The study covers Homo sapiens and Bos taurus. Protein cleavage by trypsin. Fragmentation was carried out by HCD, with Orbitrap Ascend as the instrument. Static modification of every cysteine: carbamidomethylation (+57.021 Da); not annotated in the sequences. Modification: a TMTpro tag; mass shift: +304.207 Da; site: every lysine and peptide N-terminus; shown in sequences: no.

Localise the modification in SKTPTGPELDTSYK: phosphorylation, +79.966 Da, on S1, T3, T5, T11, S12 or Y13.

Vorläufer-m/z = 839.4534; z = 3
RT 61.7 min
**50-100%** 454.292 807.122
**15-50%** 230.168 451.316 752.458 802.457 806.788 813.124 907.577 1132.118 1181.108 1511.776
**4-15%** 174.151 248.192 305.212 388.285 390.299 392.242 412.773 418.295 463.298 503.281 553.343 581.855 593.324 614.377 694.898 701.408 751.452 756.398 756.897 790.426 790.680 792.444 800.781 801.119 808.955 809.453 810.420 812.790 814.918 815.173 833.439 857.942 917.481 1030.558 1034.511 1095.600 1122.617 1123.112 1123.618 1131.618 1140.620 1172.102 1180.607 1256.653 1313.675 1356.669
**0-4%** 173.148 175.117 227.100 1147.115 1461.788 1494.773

Ion evidence (b1 at 392.242 and b2^2 at 412.773) fits T3, not S1. Agreement with b3^2 at 503.281, y11^2 at 756.398 and y11 at 1511.776 is found for T3 but not for T5. y4 at 802.457, y5 at 917.481 and y11 at 1511.776 can be matched with the modification on T3, but not with it on T11. Assigned site T3: SKT[Phospho]PTGPELDTSYK.

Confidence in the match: 99%
Fragment matches:
  227.100 internal PE
  305.212 whole tag
  392.242 b1
  412.773 b2^2
  451.316 y1
  454.292 b3-H3PO4^2
  503.281 b3^2
  553.343 b5-H3PO4^2
  581.855 b6-H3PO4^2
  593.324 b5-H2O^2
  614.377 y2
  694.898 b8-H3PO4^2
  701.408 y3
  756.398 y11^2
  756.897 y11^2 13C
  802.457 y4
  806.788 precursor-H3PO4^3
  807.122 precursor-H3PO4^3 13C
  808.955 b10-H3PO4^2
  809.453 b10-H3PO4^2 13C
  833.439 precursor-H2O^3
  857.942 b10^2
  907.577 b3-H3PO4
  917.481 y5
  1030.558 y6
  1256.653 y8
  1313.675 y9
  1511.776 y11